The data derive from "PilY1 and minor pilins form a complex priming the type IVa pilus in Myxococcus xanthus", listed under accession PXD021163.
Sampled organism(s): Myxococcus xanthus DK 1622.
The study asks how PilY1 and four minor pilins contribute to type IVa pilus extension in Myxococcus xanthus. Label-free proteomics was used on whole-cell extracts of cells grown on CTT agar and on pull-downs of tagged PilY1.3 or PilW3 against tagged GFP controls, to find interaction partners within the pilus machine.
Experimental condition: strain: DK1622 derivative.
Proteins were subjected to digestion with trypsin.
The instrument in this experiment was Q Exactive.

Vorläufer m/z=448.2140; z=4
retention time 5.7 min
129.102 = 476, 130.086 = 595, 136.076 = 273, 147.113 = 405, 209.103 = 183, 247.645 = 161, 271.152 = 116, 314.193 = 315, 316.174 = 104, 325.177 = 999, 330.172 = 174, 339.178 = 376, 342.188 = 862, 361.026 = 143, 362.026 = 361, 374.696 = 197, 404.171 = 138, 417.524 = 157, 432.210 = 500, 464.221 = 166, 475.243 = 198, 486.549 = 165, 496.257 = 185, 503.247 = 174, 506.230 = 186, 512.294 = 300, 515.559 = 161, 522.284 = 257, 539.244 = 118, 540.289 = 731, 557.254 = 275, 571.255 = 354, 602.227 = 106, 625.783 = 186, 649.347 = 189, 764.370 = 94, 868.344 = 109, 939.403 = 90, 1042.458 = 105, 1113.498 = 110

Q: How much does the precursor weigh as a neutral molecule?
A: That works out to 1788.827 Da: (m/z − 1.00728) × 4.

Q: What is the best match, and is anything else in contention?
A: {"RGGAPTHADYDC[+57.0215]RSVK": "secure, 99%"}

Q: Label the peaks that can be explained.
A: y1-H2O (129.102) | y1-NH3 (130.086) | immonium Y (136.076) | y1 (147.113) | int(HA) (209.103) | b3 (271.152) | a4 (314.193) | y5-H2O++ (316.174) | y5++ (325.177) | b7-H2O++ (330.172) | b7++ (339.178) | b4 (342.188) | b8++ (374.696) | int(C[+57.0215]RS) (404.171) | y10+++ (417.524) | b9++ (432.210) | y7++ (464.221) | b13+++ (486.549) | a6 (512.294) | b14+++ (515.559) | b6 (540.289) | y9++ (557.254) | b11++ (571.255) | y10++ (625.783) | y5 (649.347) | y6 (764.370) | y8 (1042.458) | y9 (1113.498)

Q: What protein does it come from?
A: Matrix-associated zinc metalloprotease FibA (fibA, Q1CZD2), residues 686 to 701.

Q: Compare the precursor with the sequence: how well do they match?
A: Error in ppm: -3.2 (calculated m/z 448.2154).